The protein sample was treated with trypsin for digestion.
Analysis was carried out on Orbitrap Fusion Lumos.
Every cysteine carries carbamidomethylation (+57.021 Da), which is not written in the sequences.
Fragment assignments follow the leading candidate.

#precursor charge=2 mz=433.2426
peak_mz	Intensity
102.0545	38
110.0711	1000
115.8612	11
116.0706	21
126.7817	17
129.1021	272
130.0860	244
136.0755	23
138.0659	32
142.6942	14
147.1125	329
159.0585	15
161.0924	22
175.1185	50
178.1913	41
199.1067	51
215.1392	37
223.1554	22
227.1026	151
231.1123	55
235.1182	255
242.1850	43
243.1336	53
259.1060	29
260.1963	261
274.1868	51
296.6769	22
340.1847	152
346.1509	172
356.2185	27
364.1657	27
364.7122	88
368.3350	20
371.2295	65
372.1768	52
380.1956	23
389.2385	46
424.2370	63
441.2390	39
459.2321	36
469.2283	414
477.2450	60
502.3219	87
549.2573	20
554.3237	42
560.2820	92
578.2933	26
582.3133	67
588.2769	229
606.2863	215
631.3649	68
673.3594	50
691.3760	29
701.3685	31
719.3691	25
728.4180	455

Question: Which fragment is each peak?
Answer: {"147.1125": "y1 +K", "260.1963": "y2 +I", "389.2385": "y3 +E", "502.3219": "y4 +L", "631.3649": "y5 +E", "728.4180": "y6 +P", "364.7122": "y6++", "235.1182": "b2 +HP", "477.2450": "b4 +EL", "606.2863": "b5 +E", "719.3691": "b6 +I", "129.1021": "y1-H2O", "130.0860": "y1-NH3", "242.1850": "y2-H2O", "371.2295": "y3-H2O", "346.1509": "b3-H2O", "459.2321": "b4-H2O", "588.2769": "b5-H2O", "578.2933": "a5", "691.3760": "a6", "424.2370": "prec-H2O++", "199.1067": "int PE-CO", "215.1392": "int EL-CO", "227.1026": "int PE", "243.1336": "int EL", "340.1847": "int PEL", "356.2185": "int LEI", "372.1768": "int ELE", "469.2283": "int PELE", "582.3133": "int PELEI", "102.0545": "Imm-E", "110.0711": "Imm-H"}

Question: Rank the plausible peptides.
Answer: HPELEIK
Chance of being right: 0.99

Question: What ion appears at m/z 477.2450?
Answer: That peak, m/z 477.2450, is b4: the first 4 residues (HPEL), charge 1+.

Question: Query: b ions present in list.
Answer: b2, b4, b5 and b6.

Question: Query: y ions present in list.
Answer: y1, y2, y3, y4, y5 and y6.